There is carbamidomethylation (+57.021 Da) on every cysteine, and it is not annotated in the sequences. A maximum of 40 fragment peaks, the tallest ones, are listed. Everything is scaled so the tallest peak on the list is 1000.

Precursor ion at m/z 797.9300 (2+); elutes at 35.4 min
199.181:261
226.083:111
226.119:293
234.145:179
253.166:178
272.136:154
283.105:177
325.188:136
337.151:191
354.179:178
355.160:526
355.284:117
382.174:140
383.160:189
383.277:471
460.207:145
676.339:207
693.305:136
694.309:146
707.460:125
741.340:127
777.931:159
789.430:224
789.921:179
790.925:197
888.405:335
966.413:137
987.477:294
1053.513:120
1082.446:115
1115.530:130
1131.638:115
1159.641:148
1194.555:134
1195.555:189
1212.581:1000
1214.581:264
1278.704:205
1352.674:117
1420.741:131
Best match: ILRPQVFSMSFNR, 99%
Mods: none; Explained intensity: 55%; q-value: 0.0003; From protein: RecQ-like DNA helicase BLM (BLM, P54132); Taxon: Homo sapiens
Annotated peaks:
199.181:261 (a2)
226.083:111 (unassigned)
226.119:293 (int. PQ)
234.145:179 (unassigned)
253.166:178 (unassigned)
272.136:154 (y2-NH3)
283.105:177 (unassigned)
325.188:136 (int. PQV)
337.151:191 (unassigned)
354.179:178 (unassigned)
355.160:526 (unassigned)
355.284:117 (a3)
382.174:140 (unassigned)
383.160:189 (unassigned)
383.277:471 (b3)
460.207:145 (unassigned)
676.339:207 (y11-NH3++)
693.305:136 (unassigned)
694.309:146 (unassigned)
707.460:125 (b6)
741.340:127 (y6)
777.931:159 (unassigned)
789.430:224 (precursor-NH3++)
789.921:179 (unassigned)
790.925:197 (unassigned)
888.405:335 (y7)
966.413:137 (unassigned)
987.477:294 (y8)
1053.513:120 (unassigned)
1082.446:115 (unassigned)
1115.530:130 (y9)
1131.638:115 (a10)
1159.641:148 (b10)
1194.555:134 (y10-H2O)
1195.555:189 (y10-NH3)
1212.581:1000 (y10)
1214.581:264 (unassigned)
1278.704:205 (unassigned)
1352.674:117 (unassigned)
1420.741:131 (b12)

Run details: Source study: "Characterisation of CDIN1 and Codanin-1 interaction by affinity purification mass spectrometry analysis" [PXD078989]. Sample species: Homo sapiens. Experimental condition: strain: HUDEP-2. The protein sample was treated with trypsin for digestion. Precursors were fragmented using HCD; instrument: Q Exactive.